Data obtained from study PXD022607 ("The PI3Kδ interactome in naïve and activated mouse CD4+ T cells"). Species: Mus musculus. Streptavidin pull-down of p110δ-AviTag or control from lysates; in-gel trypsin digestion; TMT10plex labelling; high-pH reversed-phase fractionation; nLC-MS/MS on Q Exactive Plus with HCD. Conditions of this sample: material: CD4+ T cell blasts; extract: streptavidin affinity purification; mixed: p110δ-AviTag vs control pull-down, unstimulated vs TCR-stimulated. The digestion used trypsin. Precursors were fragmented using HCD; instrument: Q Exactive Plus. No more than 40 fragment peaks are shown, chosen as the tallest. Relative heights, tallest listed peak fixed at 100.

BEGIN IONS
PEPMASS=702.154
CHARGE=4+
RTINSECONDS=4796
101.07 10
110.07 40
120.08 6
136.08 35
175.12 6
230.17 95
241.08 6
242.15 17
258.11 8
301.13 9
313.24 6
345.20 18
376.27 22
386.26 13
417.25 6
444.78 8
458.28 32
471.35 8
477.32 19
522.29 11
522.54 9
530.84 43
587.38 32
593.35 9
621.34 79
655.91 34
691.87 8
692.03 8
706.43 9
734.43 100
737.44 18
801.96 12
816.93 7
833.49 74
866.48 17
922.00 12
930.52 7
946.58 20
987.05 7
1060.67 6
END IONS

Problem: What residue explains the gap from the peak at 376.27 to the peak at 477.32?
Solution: The spacing of 101.05 matches threonine (T), whose residue mass is 101.05.

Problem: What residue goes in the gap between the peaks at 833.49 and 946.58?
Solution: The step is 113.09; leucine or isoleucine (L/I) has residue mass 113.08 and matches it.

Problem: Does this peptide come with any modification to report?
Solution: Yes, the peptide bears a TMT 6/10/11-plex tag on the N-terminus, a TMT 6/10/11-plex tag on K13 and a TMT 6/10/11-plex tag on K17.

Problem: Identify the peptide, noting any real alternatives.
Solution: [TMT6plex]-DLYLVLQEEYHLK[TMT6plex]PETK[TMT6plex]
Estimated confidence: 0.99
Alternatives: none in contention

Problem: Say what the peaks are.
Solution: immonium Q (101.07), immonium H (110.07), immonium Y (136.08), intact tag (230.17), int LQ (242.15), int QE (258.11), int YH (301.13), b1 (345.20), y1 (376.27), b2 (458.28), int LK[TMT6plex] (471.35), y2 (477.32), y5++ (530.84), y6++ (587.38), a3 (593.35), b3 (621.34), y7++ (655.91), a4 (706.43), b4 (734.43), y8++ (737.44), y9++ (801.96), b11++ (816.93), b5 (833.49), y10++ (866.48), y11-NH3++ (922.00), y11++ (930.52), b6 (946.58), y12++ (987.05), y5 (1060.67)